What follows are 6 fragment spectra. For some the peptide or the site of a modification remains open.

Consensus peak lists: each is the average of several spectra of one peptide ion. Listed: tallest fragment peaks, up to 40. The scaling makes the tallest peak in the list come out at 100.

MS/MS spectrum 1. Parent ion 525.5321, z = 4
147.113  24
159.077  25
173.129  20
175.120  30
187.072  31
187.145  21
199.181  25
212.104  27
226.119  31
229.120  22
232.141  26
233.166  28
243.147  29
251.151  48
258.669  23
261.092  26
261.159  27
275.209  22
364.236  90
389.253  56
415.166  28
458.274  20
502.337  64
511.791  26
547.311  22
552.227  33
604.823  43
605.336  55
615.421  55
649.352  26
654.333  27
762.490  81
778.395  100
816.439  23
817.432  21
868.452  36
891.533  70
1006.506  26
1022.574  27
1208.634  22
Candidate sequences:
1) RSTIFPN[Deamidated]MIGLTIAVHN[Deamidated]GR	fairly high, 90%
Chemical formula: C92H151N27O27S
Monoisotopic mass: 2098.0993 Da
Bonds covered: 4 of 18
Protein: Small ribosomal subunit protein uS19 (rpsS, P0A7U3)
Protein's organism: Escherichia coli
Fragment ions: 175.120 = y1, 232.141 = y2, 654.333 = y6, 458.274 = b4

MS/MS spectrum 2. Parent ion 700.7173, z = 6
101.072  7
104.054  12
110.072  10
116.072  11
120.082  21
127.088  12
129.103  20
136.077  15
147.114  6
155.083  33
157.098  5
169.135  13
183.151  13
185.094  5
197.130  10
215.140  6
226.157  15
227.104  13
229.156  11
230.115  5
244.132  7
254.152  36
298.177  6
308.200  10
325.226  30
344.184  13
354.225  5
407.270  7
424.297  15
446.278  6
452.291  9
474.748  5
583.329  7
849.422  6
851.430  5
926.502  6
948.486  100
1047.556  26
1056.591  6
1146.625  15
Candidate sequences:
1) SPLLTPEKAIELLGTMQGGYN[Deamidated]IHPLIDALDDAKLAPIAAK	low, 60%
2) other	low, 40%
Fragment ions: 147.114 = y1, 185.094 = b2, 298.177 = b3, 129.103 = y1-H2O, 157.098 = a2, 101.072 = imm Q, 104.054 = imm M, 110.072 = imm H, 136.077 = imm Y

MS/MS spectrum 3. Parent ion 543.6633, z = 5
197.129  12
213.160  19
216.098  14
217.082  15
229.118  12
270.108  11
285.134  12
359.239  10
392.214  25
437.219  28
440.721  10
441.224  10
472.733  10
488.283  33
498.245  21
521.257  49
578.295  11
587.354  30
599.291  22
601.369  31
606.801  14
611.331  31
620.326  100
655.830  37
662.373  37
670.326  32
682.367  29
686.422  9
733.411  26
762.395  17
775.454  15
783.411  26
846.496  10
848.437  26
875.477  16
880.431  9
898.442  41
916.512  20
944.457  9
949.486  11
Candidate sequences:
1) SMNC[Carbamidomethyl]LTEALGLSQPGN[Deamidated]GSLLATHADR	fairly high, 85%
2) SMN[Deamidated]C[Carbamidomethyl]LTEALGLSQPGNGSLLATHADR	very low, 5%
The peaks do not settle the modification site.
Chemical formula: C111H184N34O41S2
Monoisotopic mass: 2713.2800 Da
Bonds covered: 7 of 25
Protein: Dihydroxy-acid dehydratase (ilvD, P05791)
Protein's organism: Escherichia coli
Fragment ions for the first candidate: 498.245 = y4, 599.291 = y5, 670.326 = y6, 783.411 = y7, 392.214 = y7++, 578.295 = y11++, 606.801 = y12++, 437.219 = y13+++

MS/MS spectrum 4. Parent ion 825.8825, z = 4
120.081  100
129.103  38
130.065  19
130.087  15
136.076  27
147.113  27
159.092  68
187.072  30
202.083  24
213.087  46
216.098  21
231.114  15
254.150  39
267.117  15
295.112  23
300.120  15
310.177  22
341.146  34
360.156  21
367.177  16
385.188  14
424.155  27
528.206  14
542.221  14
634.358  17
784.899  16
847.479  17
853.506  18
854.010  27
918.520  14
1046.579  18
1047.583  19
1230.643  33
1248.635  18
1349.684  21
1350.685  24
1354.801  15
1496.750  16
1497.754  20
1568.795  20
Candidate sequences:
1) SNN[Deamidated]TEPTWFPDSQN[Deamidated]LAFTSDQAGRPQVYK	medium, 70%
2) SN[Deamidated]N[Deamidated]TEPTWFPDSQNLAFTSDQAGRPQVYK	very low, 10%
3) SN[Deamidated]NTEPTWFPDSQN[Deamidated]LAFTSDQAGRPQVYK	very low, 10%
The peaks do not settle the modification site.
Protein: Tol-Pal system protein TolB (tolB, P0A855)
Protein's organism: Escherichia coli
Fragment ions for the first candidate: 147.113 = y1, 310.177 = y2, 634.358 = y5, 847.479 = y7, 918.520 = y8, 1046.579 = y9, 1248.635 = y11, 1349.684 = y12, 1496.750 = y13, 202.083 = b2, 129.103 = y1-H2O, 130.087 = y1-NH3, 213.087 = internal-PD, 216.098 = internal-SQ, 300.120 = internal-PDS, 360.156 = internal-FPD, 367.177 = internal-PTW-H2O, 385.188 = internal-PTW, 120.081 = imm F, 136.076 = imm Y, 159.092 = imm W, 1047.583 = y9 isotope, 1350.685 = y12 isotope, 1497.754 = y13 isotope

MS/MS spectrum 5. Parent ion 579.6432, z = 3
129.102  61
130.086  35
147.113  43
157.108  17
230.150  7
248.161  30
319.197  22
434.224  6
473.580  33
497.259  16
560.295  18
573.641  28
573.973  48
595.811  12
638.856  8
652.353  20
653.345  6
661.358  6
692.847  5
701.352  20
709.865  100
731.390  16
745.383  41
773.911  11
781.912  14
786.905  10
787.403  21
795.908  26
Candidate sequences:
1) RPVTGNNRSHALN[Deamidated]ATK	fairly high, 90%
Chemical formula: C71H121N27O24
Monoisotopic mass: 1735.9078 Da
Bonds covered: 7 of 15
Protein: Large ribosomal subunit protein bL28 (rpmB, P0A7M2)
Protein's organism: Escherichia coli
Fragment ions: 147.113 = y1, 248.161 = y2, 319.197 = y3, 434.224 = y4, 692.847 = y13++, 560.295 = b10++, 595.811 = b11++, 652.353 = b12++, 709.865 = b13++, 745.383 = b14++, 795.908 = b15++, 129.102 = y1-H2O, 130.086 = y1-NH3, 230.150 = y2-H2O, 781.912 = y15-H2O++, 701.352 = b13-NH3++, 786.905 = b15-H2O++, 573.641 = parent-H2O+++, 573.973 = parent-NH3+++

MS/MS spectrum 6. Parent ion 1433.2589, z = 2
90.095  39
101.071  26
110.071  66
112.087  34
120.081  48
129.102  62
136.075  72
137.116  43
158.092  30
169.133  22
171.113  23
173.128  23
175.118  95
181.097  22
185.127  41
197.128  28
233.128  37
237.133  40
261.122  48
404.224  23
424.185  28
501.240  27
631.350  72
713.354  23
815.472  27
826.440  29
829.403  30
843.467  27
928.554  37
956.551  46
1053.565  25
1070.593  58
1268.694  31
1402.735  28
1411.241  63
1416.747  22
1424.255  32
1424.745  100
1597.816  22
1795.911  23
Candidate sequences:
1) RSANSLTLINPTPYYLTVTELNAGTR	fairly high, 90%
Chemical formula: C126H205N35O41
Monoisotopic mass: 2864.5032 Da
Bonds covered: 8 of 25
Protein: Chaperone protein FimC (fimC, P31697)
Protein's organism: Escherichia coli
Fragment ions: 175.118 = y1, 404.224 = y4, 631.350 = y6, 1597.816 = y14, 1795.911 = y16, 843.467 = b8, 956.551 = b9, 1070.593 = b10, 1268.694 = b12, 1053.565 = b19++, 158.092 = y1-NH3, 501.240 = y5-NH3, 713.354 = b7-NH3, 826.440 = b8-NH3, 815.472 = a8, 928.554 = a9, 1424.255 = parent-H2O++, 1424.745 = parent-NH3++, 233.128 = internal-PY-CO, 261.122 = internal-PY, 424.185 = internal-PYY, 112.087 = imm R-NH3, 136.075 = imm Y

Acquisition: The sample material stems from Escherichia coli. Fragmentation | HCD.